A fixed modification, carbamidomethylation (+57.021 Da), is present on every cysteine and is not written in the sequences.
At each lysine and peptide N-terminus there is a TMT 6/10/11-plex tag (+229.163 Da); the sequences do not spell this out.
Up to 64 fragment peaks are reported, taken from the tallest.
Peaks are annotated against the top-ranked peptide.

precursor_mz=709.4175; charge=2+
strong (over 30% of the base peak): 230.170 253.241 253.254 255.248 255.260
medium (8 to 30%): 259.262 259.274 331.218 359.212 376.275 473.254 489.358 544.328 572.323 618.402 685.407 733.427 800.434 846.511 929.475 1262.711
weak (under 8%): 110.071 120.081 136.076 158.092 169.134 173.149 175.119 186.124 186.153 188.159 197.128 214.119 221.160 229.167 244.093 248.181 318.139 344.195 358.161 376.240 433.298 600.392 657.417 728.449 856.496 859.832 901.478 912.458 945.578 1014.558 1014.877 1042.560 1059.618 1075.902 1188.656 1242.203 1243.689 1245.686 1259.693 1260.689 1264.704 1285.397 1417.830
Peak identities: 376.28 -> y(1) +K | 489.36 -> y(2) +I | 618.40 -> y(3) +E | 733.43 -> y(4) +D | 846.51 -> y(5) +L | 945.58 -> y(6) +V | 1059.62 -> y(7) +N | 359.21 -> b(1) +E | 473.25 -> b(2) +N | 572.32 -> b(3) +V | 685.41 -> b(4) +L | 800.43 -> b(5) +D | 929.48 -> b(6) +E | 1042.56 -> b(7) +I | 600.39 -> y(3)-H2O | 912.46 -> b(6)-NH3 | 331.22 -> a(1) | 544.33 -> a(3) | 657.42 -> a(4) | 901.48 -> a(6) | 1014.56 -> a(7) | 1417.83 -> parent | 358.16 -> int. LDE | 230.17 -> tag ion
Best match: ENVLDEIK, probability 99%
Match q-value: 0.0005; Observed mass: 1416.820 Da

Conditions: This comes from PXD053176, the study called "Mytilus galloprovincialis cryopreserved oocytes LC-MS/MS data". Sample species: Mytilus galloprovincialis. Proteins were cut into peptides with trypsin. Analysis was carried out on LTQ Orbitrap Elite.